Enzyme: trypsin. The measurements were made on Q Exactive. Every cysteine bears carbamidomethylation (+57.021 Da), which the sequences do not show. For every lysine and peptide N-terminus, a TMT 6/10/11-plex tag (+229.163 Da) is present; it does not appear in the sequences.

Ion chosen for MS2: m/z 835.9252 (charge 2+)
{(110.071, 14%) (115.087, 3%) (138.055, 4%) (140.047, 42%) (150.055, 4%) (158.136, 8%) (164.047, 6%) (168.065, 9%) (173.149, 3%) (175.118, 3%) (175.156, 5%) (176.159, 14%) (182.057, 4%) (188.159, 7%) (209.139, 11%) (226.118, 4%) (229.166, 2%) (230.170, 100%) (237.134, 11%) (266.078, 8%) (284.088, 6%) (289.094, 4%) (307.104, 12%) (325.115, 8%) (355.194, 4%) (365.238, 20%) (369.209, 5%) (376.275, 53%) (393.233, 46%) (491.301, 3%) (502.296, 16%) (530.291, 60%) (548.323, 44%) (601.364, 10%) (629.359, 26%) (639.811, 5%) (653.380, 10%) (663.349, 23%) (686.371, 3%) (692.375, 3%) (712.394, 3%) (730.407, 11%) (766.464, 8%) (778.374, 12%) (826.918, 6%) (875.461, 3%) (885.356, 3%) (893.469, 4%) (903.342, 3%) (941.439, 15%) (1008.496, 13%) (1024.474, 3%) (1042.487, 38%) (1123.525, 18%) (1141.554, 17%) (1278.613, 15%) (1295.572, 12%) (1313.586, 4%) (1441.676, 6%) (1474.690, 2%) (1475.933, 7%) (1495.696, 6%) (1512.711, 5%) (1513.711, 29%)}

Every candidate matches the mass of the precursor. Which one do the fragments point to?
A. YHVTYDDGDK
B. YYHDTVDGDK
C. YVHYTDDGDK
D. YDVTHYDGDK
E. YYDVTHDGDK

Answer: A
Matched b and y ion counts: 18 for A, 10 for B, 14 for C, 10 for D and 10 for E.

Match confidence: near certain
Annotation: 230.17 is whole tag, 530.29 is b2, 376.28 is y1, 393.23 is b1, 548.32 is y3, 1042.49 is y7, 629.36 is b3, 663.35 is y4, 365.24 is a1, 1123.53 is b7, 1141.55 is y8, 502.30 is a2, 1278.61 is y9, 941.44 is y6, 110.07 is H immonium, 1008.50 is b6, 1295.57 is b9, 778.37 is y5, 237.13 is internal HV, 209.14 is internal HV-CO, 730.41 is b4, 601.36 is a3, 826.92 is precursor-H2O²⁺, 639.81 is y9²⁺, 893.47 is b5, 712.39 is b4-H2O, 491.30 is y2, 875.46 is b5-H2O, 1024.47 is y7-H2O